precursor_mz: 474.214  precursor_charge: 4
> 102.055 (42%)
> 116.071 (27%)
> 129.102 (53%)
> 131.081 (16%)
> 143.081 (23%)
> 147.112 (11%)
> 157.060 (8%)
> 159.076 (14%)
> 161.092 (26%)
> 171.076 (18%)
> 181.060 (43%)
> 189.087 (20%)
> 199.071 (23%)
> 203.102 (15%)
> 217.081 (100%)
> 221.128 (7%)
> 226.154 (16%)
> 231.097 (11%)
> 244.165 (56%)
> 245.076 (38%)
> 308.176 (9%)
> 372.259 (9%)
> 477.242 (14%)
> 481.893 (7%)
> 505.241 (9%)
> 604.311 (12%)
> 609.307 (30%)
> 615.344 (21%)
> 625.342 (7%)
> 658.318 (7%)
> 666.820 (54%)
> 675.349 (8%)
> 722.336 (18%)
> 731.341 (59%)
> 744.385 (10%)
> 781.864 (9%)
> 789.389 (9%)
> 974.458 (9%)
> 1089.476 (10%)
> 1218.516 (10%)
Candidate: DESTEDSRTEEGGEKPK, 99%
Modified residues: none; Molecular formula: C74H120N22O36; Theoretical neutral mass: 1892.8236 Da; Backbone bonds with an ion: 10 of 16; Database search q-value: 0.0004; Source protein: Ribosome-binding protein 1-like (LOC116301044, A0A6P8IH09); Cleavage: one end was not made by the enzyme; Order not shown by the fragments: D1-E2, S7-E10, G12-E14
Fragment ions:
ion	m/z
immonium E	102.055
y1-H2O	129.102
y1	147.112
int ST-CO	161.092
int ST-H2O	171.076
int ST	189.087
int TE-CO	203.102
a2	217.081
y2-H2O	226.154
int TE	231.097
y2	244.165
b2	245.076
y6^2+	308.176
y3	372.259
y11^2+	609.307
y6	615.344
y12^2+	666.820
y13-H2O^2+	722.336
y13^2+	731.341
y7	744.385
y14^2+	781.864

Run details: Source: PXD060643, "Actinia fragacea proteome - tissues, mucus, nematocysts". The sample derives from Actinia fragacea. Recorded for this sample: material: nematocysts; extract: SDT buffer protein extract, trypsin digest. Digestion of the proteins employed trypsin. For these measurements the instrument was Q Exactive HF.